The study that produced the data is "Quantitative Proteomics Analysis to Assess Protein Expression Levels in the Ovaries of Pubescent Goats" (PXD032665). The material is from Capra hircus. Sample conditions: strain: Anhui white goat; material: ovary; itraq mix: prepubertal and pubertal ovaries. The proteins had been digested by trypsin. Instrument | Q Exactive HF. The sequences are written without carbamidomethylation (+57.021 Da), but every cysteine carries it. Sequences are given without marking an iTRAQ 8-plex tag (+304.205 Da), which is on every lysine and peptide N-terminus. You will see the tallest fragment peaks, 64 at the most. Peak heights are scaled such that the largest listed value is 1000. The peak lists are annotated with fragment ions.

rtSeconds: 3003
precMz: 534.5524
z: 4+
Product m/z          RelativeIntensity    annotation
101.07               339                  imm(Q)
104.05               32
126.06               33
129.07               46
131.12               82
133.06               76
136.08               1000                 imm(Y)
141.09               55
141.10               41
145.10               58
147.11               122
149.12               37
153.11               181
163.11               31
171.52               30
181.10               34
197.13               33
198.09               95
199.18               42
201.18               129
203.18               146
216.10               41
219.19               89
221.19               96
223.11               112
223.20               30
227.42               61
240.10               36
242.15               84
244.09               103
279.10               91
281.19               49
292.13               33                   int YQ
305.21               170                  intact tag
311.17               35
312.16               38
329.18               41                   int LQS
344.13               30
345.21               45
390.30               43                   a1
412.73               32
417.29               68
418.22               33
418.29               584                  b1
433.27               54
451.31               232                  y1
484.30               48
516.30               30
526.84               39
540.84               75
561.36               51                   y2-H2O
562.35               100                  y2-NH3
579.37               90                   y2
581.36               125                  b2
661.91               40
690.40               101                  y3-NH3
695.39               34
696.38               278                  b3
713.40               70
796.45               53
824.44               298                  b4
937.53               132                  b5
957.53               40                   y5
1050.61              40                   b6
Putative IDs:
#1 LYDQLLQSYQQK - 99%
Modifications: only the fixed ones
Calculated mass: 2134.1884 Da
Share of listed intensity explained: 57%
Bonds covered: 9 of 11
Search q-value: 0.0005
Precursor neutral mass: 2134.180 Da
Residues whose order the peaks leave open: S8-Q10